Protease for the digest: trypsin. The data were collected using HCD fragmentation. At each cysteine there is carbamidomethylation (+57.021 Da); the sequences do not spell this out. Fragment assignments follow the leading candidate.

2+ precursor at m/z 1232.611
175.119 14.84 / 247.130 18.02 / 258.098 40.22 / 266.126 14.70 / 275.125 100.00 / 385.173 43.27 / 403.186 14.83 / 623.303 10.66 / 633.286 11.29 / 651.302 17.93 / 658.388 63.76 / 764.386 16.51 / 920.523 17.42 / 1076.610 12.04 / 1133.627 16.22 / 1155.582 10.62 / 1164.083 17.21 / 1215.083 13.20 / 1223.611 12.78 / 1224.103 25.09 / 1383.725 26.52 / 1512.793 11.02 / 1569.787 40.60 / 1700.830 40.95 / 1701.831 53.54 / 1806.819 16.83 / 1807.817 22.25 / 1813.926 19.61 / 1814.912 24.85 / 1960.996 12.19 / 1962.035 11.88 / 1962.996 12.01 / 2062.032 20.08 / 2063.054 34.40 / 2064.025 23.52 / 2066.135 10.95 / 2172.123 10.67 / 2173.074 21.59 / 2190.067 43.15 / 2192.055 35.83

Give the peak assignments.
175.12: y1; 658.39: y6; 920.52: y8; 1076.61: y10; 1133.63: y11; 1383.73: y13; 1512.79: y14; 1569.79: y15; 1700.83: y16; 1813.93: y17; 1961.00: y18; 2062.03: y19; 2190.07: y20; 1164.08: y21 2+; 275.13: b2; 403.19: b3; 651.30: b5; 764.39: b6; 1806.82: b16; 2173.07: y20-NH3; 1155.58: y21-NH3 2+; 385.17: b3-H2O; 633.29: b5-H2O; 247.13: a2; 623.30: a5; 1223.61: precursor-H2O 2+; 1224.10: precursor-NH3 2+; 266.13: internal HQ; 1701.83: y16 M+1; 1807.82: b16 M+1

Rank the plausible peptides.
HHQTFIMGESYGGVYVPTLTAR
Assignment confidence: almost certain